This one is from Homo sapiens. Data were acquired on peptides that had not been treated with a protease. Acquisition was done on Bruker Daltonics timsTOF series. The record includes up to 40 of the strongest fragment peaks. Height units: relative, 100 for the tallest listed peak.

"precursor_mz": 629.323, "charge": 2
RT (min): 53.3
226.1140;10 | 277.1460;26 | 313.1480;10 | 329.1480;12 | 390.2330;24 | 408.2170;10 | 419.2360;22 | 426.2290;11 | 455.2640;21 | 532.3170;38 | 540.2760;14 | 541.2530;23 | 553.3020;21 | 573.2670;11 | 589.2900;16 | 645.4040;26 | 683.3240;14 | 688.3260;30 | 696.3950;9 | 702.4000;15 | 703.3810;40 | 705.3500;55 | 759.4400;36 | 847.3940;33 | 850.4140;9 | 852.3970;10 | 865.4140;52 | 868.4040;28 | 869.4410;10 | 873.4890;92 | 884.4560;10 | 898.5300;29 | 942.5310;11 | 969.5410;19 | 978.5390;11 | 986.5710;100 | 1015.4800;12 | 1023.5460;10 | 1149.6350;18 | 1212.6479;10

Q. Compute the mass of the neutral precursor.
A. In daltons, 1256.631, from (m/z − 1.00728) × 2.

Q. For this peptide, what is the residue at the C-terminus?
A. Phenylalanine [F].

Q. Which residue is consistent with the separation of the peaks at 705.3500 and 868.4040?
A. Gap: 163.0540 | Match: tyrosine (Y) | Residue mass: 163.0633

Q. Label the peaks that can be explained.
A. 705.3500 y6; 868.4040 y7 +Y; 277.1460 b2 +LY; 390.2330 b3 +I; 553.3020 b4 +Y; 865.4140 b7 +PQS; 978.5390 b8 +L; 688.3260 y6-NH3; 850.4140 y7-H2O; 847.3940 b7-H2O; 313.1480 internal PQS; 426.2290 internal PQSL; 540.2760 internal PQSLN

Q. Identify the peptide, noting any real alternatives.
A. LYIYPQSLNF
Estimated probability: 0.99
Next best: -

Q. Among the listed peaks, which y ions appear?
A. y6 and y7.